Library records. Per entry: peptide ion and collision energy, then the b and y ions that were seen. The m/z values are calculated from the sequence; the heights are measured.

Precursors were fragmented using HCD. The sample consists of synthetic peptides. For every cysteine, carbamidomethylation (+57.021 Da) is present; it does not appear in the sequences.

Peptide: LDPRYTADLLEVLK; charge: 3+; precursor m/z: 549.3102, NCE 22
picco 229.118 int. 230 "b2"
picco 357.742 int. 10 "y6 2+"
picco 373.695 int. 20 "b6 2+"
picco 409.214 int. 30 "b7 2+"
picco 466.727 int. 20 "b8 2+"
picco 488.308 int. 40 "y4"
picco 523.269 int. 30 "b9 2+"
picco 579.811 int. 10 "b10 2+"
picco 601.392 int. 80 "y5"
picco 644.333 int. 10 "b11 2+"
picco 709.406 int. 999 "y12 2+"
picco 714.476 int. 30 "y6"
picco 766.920 int. 70 "y13 2+"
picco 817.420 int. 20 "b7"
picco 829.503 int. 50 "y7"
picco 900.540 int. 20 "y8"
picco 932.447 int. 30 "b8"
picco 1045.531 int. 10 "b9"

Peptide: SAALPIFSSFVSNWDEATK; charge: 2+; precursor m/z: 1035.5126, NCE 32
picco 147.113 int. 30 "y1"
picco 159.076 int. 300 "b2"
picco 230.114 int. 999 "b3"
picco 248.160 int. 50 "y2"
picco 319.198 int. 50 "y3"
picco 343.198 int. 90 "b4"
picco 440.250 int. 70 "b5"
picco 448.240 int. 80 "y4"
picco 553.334 int. 30 "b6"
picco 563.267 int. 80 "y5"
picco 749.346 int. 80 "y6"
picco 863.389 int. 70 "y7"
picco 864.417 int. 80 "y15 2+"
picco 950.421 int. 230 "y8"
picco 1049.490 int. 130 "y9"
picco 1196.558 int. 110 "y10"
picco 1283.590 int. 110 "y11"
picco 1370.622 int. 160 "y12"
picco 1517.691 int. 160 "y13"
picco 1630.775 int. 20 "y14"
picco 1727.828 int. 190 "y15"

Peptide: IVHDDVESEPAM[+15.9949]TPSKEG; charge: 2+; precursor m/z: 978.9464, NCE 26
picco 213.160 int. 20 "b2"
picco 333.177 int. 50 "y3"
picco 350.219 int. 260 "b3"
picco 420.209 int. 20 "y4"
picco 465.246 int. 90 "b4"
picco 517.262 int. 330 "y5"
picco 580.273 int. 150 "b5"
picco 618.309 int. 130 "y6"
picco 679.341 int. 200 "b6"
picco 765.345 int. 40 "y7"
picco 808.384 int. 170 "b7"
picco 836.382 int. 20 "y8"
picco 872.870 int. 999 "y16 2+"
picco 895.416 int. 60 "b8"
picco 922.404 int. 110 "y17 2+"
picco 933.435 int. 410 "y9"
picco 941.430 int. 120 "b17 2+"
picco 1024.458 int. 260 "b9"
picco 1062.477 int. 60 "y10"
picco 1121.511 int. 10 "b10"
picco 1149.509 int. 140 "y11"
picco 1192.548 int. 50 "b11"
picco 1278.552 int. 150 "y12"
picco 1339.583 int. 80 "b12"
picco 1377.620 int. 60 "y13"
picco 1440.631 int. 90 "b13"
picco 1492.647 int. 60 "y14"
picco 1607.674 int. 100 "y15"
picco 1744.733 int. 20 "y16"

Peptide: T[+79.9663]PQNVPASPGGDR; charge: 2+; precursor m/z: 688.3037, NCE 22
picco 175.119 int. 20 "y1"
picco 378.685 int. 20 "y8 2+"
picco 407.133 int. 40 "b3"
picco 501.242 int. 160 "y5"
picco 521.176 int. 80 "b4"
picco 549.270 int. 210 "y11 2+"
picco 588.274 int. 80 "y6"
picco 597.797 int. 110 "y12 2+"
picco 620.244 int. 539 "b5"
picco 659.311 int. 30 "y7"
picco 756.363 int. 999 "y8"
picco 788.334 int. 40 "b7"
picco 855.432 int. 110 "y9"
picco 875.366 int. 40 "b8"
picco 969.475 int. 110 "y10"
picco 1097.533 int. 20 "y11"

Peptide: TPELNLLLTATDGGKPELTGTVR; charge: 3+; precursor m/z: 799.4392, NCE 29
picco 175.119 int. 38 "y1"
picco 199.108 int. 230 "b2"
picco 328.150 int. 307 "b3"
picco 432.257 int. 38 "y4"
picco 436.745 int. 38 "y8 2+"
picco 441.234 int. 135 "b4"
picco 533.304 int. 38 "y5"
picco 555.277 int. 135 "b5"
picco 557.814 int. 192 "y11 2+"
picco 615.328 int. 58 "y12 2+"
picco 646.388 int. 58 "y6"
picco 665.852 int. 135 "y13 2+"
picco 668.361 int. 154 "b6"
picco 701.370 int. 154 "y14 2+"
picco 751.894 int. 365 "y15 2+"
picco 775.431 int. 38 "y7"
picco 781.445 int. 115 "b7"
picco 808.436 int. 634 "y16 2+"
picco 864.978 int. 596 "y17 2+"
picco 872.484 int. 999 "y8"
picco 894.529 int. 38 "b8"
picco 921.520 int. 288 "y18 2+"
picco 978.542 int. 442 "y19 2+"
picco 1035.084 int. 250 "y20 2+"
picco 1057.600 int. 58 "y10"
picco 1099.605 int. 173 "y21 2+"
picco 1114.621 int. 135 "y11"
picco 1229.648 int. 77 "y12"
picco 1330.696 int. 135 "y13"
picco 1401.733 int. 96 "y14"
picco 1502.781 int. 77 "y15"

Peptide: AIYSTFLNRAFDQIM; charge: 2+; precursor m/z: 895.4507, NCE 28
picco 150.058 int. 260 "y1"
picco 185.128 int. 729 "b2"
picco 263.142 int. 889 "y2"
picco 348.192 int. 529 "b3"
picco 391.201 int. 60 "y3"
picco 435.224 int. 200 "b4"
picco 506.228 int. 90 "y4"
picco 533.788 int. 130 "b9 2+"
picco 536.271 int. 70 "b5"
picco 569.306 int. 250 "b10 2+"
picco 642.840 int. 200 "b11 2+"
picco 653.296 int. 50 "y5"
picco 683.340 int. 290 "b6"
picco 700.354 int. 420 "b12 2+"
picco 724.333 int. 50 "y6"
picco 764.383 int. 549 "b13 2+"
picco 796.424 int. 130 "b7"
picco 803.390 int. 80 "y13 2+"
picco 820.925 int. 380 "b14 2+"
picco 880.435 int. 250 "y7"
picco 994.477 int. 709 "y8"
picco 1066.568 int. 579 "b9"
picco 1107.562 int. 669 "y9"
picco 1137.605 int. 699 "b10"
picco 1254.630 int. 689 "y10"
picco 1284.674 int. 929 "b11"
picco 1355.678 int. 380 "y11"
picco 1399.700 int. 719 "b12"
picco 1442.710 int. 410 "y12"
picco 1527.759 int. 999 "b13"
picco 1605.773 int. 220 "y13"
picco 1640.843 int. 50 "b14"

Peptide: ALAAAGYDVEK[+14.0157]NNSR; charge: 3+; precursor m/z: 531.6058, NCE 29
picco 185.128 int. 210 "b2"
picco 256.166 int. 100 "b3"
picco 327.203 int. 30 "b4"
picco 430.733 int. 50 "y7 2+"
picco 488.246 int. 20 "y8 2+"
picco 490.237 int. 10 "y4"
picco 569.778 int. 50 "y9 2+"
picco 598.289 int. 240 "y10 2+"
picco 609.312 int. 20 "b12 2+"
picco 632.347 int. 30 "y5"
picco 633.807 int. 390 "y11 2+"
picco 669.326 int. 380 "y12 2+"
picco 704.844 int. 999 "y13 2+"
picco 761.390 int. 50 "y6"
picco 860.458 int. 30 "y7"
picco 975.485 int. 30 "y8"

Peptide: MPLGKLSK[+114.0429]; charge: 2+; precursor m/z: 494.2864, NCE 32
picco 229.101 int. 80 "b2"
picco 261.156 int. 120 "y1"
picco 342.185 int. 180 "b3"
picco 348.188 int. 210 "y2"
picco 364.212 int. 10 "b7 2+"
picco 380.240 int. 20 "y6 2+"
picco 428.766 int. 999 "y7 2+"
picco 461.272 int. 110 "y3"
picco 527.301 int. 30 "b5"
picco 589.367 int. 140 "y4"
picco 646.388 int. 649 "y5"
picco 727.417 int. 40 "b7"
picco 759.472 int. 639 "y6"
picco 856.525 int. 629 "y7"

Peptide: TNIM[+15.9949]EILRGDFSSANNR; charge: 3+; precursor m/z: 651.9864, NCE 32
picco 175.119 int. 190 "y1"
picco 216.098 int. 909 "b2"
picco 289.162 int. 20 "y2"
picco 324.657 int. 10 "y6 2+"
picco 329.182 int. 130 "b3"
picco 403.205 int. 40 "y3"
picco 474.242 int. 60 "y4"
picco 476.217 int. 60 "b4"
picco 561.274 int. 140 "y5"
picco 562.266 int. 230 "y10 2+"
picco 580.292 int. 110 "b10 2+"
picco 618.808 int. 360 "y11 2+"
picco 648.306 int. 180 "y6"
picco 675.350 int. 370 "y12 2+"
picco 739.871 int. 899 "y13 2+"
picco 795.374 int. 200 "y7"
picco 813.389 int. 999 "y14 2+"
picco 831.428 int. 50 "b7"
picco 869.931 int. 519 "y15 2+"
picco 910.401 int. 30 "y8"
picco 926.952 int. 70 "y16 2+"
picco 967.423 int. 80 "y9"
picco 1159.578 int. 20 "b10"

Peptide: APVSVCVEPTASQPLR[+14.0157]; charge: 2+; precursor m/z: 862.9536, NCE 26
picco 169.097 int. 120 "b2"
picco 189.135 int. 50 "y1"
picco 268.166 int. 150 "b3"
picco 302.219 int. 50 "y2"
picco 355.198 int. 180 "b4"
picco 399.271 int. 100 "y3"
picco 454.266 int. 160 "b5"
picco 527.330 int. 20 "y4"
picco 614.297 int. 120 "b6"
picco 636.324 int. 60 "y11 2+"
picco 713.365 int. 190 "b7"
picco 729.375 int. 30 "y13 2+"
picco 778.909 int. 40 "y14 2+"
picco 786.447 int. 50 "y7"
picco 827.435 int. 210 "y15 2+"
picco 842.408 int. 310 "b8"
picco 883.500 int. 999 "y8"
picco 1012.542 int. 689 "y9"
picco 1040.508 int. 20 "b10"
picco 1111.611 int. 320 "y10"
picco 1271.641 int. 759 "y11"
picco 1370.710 int. 140 "y12"
picco 1457.742 int. 220 "y13"
picco 1536.773 int. 10 "b15"
picco 1556.810 int. 60 "y14"